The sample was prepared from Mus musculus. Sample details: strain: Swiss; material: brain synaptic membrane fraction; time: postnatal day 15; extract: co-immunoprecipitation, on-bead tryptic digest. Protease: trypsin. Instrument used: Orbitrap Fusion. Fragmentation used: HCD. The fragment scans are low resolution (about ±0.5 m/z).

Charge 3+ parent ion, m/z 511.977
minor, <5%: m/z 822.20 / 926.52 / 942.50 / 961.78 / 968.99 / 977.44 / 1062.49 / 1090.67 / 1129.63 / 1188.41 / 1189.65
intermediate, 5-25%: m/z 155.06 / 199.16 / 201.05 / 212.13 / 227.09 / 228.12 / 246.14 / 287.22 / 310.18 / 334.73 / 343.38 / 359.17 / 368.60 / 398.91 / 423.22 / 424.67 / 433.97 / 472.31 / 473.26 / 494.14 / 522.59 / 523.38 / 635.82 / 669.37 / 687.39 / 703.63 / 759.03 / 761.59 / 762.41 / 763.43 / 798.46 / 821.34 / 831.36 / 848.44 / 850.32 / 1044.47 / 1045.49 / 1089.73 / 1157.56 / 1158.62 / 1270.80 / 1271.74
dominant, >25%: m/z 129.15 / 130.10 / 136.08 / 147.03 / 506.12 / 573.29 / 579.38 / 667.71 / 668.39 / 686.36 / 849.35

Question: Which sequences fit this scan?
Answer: QAYARLYPVLLVK
Match confidence: high
Close rivals: none close

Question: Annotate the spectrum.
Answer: [(130.10, "y1-NH3"), (136.08, "imm(Y)"), (147.03, "y1"), (246.14, "y2"), (334.73, "y6++"), (359.17, "y3"), (424.67, "b7-H2O++"), (472.31, "y4"), (506.12, "p-H2O+++"), (573.29, "b5-NH3"), (579.38, "b10-H2O++"), (635.82, "b11-H2O++"), (667.71, "y11++"), (668.39, "y6"), (669.37, "y6 iso1"), (703.63, "y12++"), (831.36, "y7"), (848.44, "b7-H2O"), (1044.47, "b9-H2O"), (1062.49, "b9"), (1157.56, "b10-H2O"), (1158.62, "b10-H2O iso1"), (1271.74, "b11-NH3")]

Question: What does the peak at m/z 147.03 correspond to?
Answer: It is y1 at m/z 147.03: the last residue (K), charge 1+.